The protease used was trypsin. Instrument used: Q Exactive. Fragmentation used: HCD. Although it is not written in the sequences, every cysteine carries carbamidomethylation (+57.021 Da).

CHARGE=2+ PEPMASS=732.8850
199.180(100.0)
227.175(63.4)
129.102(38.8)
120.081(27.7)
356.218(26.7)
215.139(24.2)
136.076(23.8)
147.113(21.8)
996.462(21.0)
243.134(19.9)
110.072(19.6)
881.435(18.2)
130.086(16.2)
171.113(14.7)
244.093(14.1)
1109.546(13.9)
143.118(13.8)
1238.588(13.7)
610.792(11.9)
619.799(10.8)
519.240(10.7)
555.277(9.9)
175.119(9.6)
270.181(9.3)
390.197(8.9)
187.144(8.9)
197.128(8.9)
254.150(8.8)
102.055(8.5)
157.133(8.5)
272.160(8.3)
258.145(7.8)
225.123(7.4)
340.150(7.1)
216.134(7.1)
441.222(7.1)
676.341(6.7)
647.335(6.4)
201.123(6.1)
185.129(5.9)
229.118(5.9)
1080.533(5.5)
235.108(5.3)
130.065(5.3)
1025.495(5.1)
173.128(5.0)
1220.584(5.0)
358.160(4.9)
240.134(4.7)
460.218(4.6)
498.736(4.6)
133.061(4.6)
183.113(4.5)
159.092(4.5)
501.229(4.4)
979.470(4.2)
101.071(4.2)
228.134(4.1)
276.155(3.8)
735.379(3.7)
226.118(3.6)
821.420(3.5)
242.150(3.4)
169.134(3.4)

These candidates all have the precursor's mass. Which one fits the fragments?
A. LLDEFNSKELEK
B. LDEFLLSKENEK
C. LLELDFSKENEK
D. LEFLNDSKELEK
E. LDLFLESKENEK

C = LLELDFSKENEK.

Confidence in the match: 99%
Matched peaks: {"199.180": "a2", "227.175": "b2", "129.102": "y1-H2O", "120.081": "Imm-F", "356.218": "b3", "215.139": "int. LE-CO", "147.113": "y1", "996.462": "y8", "243.134": "int. LE", "881.435": "y7", "130.086": "y1-NH3", "244.093": "int. EN", "1109.546": "y9", "1238.588": "y10", "610.792": "y10-H2O++", "619.799": "y10++", "519.240": "y4", "555.277": "y9++", "390.197": "y3", "102.055": "Imm-E", "258.145": "y2-H2O", "225.123": "int. LE-H2O", "340.150": "int. ELD-H2O", "216.134": "int. SK", "441.222": "y7++", "676.341": "y11++", "647.335": "y5", "201.123": "int. LD-CO", "229.118": "int. LD", "235.108": "int. FS", "1220.584": "y10-H2O", "358.160": "int. ELD", "498.736": "y8++", "501.229": "y4-H2O", "276.155": "y2"}